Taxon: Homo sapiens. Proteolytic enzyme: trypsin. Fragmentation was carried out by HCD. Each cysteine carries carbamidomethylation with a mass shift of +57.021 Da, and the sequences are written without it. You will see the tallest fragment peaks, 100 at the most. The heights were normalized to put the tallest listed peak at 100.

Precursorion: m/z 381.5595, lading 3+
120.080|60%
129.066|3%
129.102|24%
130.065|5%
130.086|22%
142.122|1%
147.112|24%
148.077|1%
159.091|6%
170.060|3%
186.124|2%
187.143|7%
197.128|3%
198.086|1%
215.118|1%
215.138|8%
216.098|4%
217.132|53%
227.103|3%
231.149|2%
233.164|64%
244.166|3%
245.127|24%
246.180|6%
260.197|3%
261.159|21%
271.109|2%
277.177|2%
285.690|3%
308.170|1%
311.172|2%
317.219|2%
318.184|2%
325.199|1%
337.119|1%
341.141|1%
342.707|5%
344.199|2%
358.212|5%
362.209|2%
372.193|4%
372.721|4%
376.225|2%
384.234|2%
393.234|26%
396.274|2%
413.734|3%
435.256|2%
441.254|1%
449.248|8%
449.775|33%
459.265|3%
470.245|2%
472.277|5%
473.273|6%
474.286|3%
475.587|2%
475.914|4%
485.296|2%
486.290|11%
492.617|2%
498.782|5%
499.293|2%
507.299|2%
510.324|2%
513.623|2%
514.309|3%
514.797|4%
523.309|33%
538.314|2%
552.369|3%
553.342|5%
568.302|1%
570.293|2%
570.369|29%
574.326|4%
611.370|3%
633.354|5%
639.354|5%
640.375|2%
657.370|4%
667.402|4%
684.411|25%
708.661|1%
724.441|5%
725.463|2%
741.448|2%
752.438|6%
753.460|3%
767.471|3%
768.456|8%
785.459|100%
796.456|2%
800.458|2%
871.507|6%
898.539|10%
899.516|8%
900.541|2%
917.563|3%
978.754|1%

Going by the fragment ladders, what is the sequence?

In neutral form, the 3+ precursor at m/z 381.5595 has a mass of 1141.657 Da.

y series, read from the C-terminus, starting from water plus a proton (19.018):
y1 147.112: +128.094 = K
y2 246.180: +99.068 = V
y3 317.219: +71.039 = A
y5 570.369: +253.150 = possibly P + R (order not shown)
y6 684.411: +114.042 = N
y7 785.459: +101.048 = T
y8 898.539: +113.080 = L/I
From the last y ion to the intact peptide (MH+): 244.12 = possibly F + P, or L/I + M (order not shown)

The b ions, taken from the N-terminus, build up from a proton (1.007):
b2 245.127: +244.120 = possibly F + P, or L/I + M (order not shown)
b3 358.212: +113.085 = L/I

Reading, N- to C-terminus: <244.120>LTN<253.150>AVK (unresolved stretches are given as masses). L stands for leucine or isoleucine, which have the same mass.

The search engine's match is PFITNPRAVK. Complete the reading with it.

244.120 = PF (calculated 244.121)
253.150 = PR (calculated 253.154)
Calculated mass 1141.661 Da; observed 1141.657 Da.

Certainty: 99%
Interpreted peaks:
| m/z | ion |
|---|---|
| 785.459 | y7 |
| 233.164 | internal-FI-CO |
| 120.080 | imm. F |
| 217.132 | a2 |
| 523.309 | y9^2+ |
| 449.775 | y8^2+ |
| 570.369 | y5 |
| 393.234 | y7^2+ |
| 684.411 | y6 |
| 147.112 | y1 |
| 245.127 | b2 |
| 129.102 | y1-H2O |
| 130.086 | y1-NH3 |
| 261.159 | internal-FI |
| 898.539 | y8 |
| 449.248 | b8^2+ |
| 215.138 | internal-IT |
| 187.143 | internal-IT-CO |
| 246.180 | y2 |
| 342.707 | y6^2+ |
| 358.212 | b3 |
| 498.782 | b9^2+ |
| 553.342 | y5-NH3 |
| 514.797 | y9-NH3^2+ |
| 216.098 | internal-TN |
| 413.734 | b7^2+ |
| 197.128 | internal-IT-H2O |
| 285.690 | y5^2+ |
| 277.177 | y5-NH3^2+ |
| 317.219 | y3 |
| 198.086 | internal-TN-H2O |
| 325.199 | internal-PRA |